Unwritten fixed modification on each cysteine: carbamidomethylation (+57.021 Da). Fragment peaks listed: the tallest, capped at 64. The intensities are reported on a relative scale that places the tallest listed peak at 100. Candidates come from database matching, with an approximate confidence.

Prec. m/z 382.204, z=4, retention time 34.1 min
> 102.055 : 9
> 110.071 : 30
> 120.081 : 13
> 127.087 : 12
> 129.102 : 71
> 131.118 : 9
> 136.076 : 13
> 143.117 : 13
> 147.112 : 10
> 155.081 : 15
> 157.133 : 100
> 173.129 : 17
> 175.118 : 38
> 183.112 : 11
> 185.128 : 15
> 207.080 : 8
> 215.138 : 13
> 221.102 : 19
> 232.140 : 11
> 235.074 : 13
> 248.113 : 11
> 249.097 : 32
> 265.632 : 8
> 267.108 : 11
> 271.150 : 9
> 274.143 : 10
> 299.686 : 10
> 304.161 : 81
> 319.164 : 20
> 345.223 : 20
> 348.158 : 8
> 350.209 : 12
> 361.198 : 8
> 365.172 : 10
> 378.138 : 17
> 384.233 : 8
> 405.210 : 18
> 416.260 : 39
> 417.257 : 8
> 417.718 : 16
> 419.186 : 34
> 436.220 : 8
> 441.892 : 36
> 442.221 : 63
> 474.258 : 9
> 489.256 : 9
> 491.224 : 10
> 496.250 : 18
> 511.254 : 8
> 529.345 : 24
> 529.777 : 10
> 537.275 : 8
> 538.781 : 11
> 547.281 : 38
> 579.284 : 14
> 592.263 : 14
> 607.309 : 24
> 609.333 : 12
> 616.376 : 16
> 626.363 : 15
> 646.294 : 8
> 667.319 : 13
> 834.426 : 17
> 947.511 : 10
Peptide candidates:
- AIQHEISSLKDER - high
Modifications: none
Monoisotopic mass: 1524.7896 Da
Explained intensity: 44%
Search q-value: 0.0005
Residues whose order the peaks leave open: A1-I2, S7-L9
Matched peaks:
175.118  y1 +R
304.161  y2 +E
419.186  y3 +D
547.281  y4 +K
274.143  y4++
834.426  y7 +SSL
417.718  y7++
947.511  y8 +I
474.258  y8++
538.781  y9++ +E
607.309  y10++ +H
405.210  y10+++
185.128  b2 +AI
579.284  b5 +QHE
265.632  y4-NH3++
529.777  y9-H2O++
157.133  a2
249.097  int(HE-H2O)
267.108  int(HE)
102.055  imm E
110.071  imm H

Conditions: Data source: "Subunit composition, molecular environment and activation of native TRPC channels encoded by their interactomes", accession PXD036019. The study's record names Mus musculus and Rattus norvegicus. Recorded for this sample: material: brain plasma membrane-enriched fraction; genotype: TRPC1 knockout; treatment: affinity purification with anti-TRPC1 antibodies (1A+1B); extract: solubilised in ComplexioLyte CL-91. The proteins were cleaved with trypsin.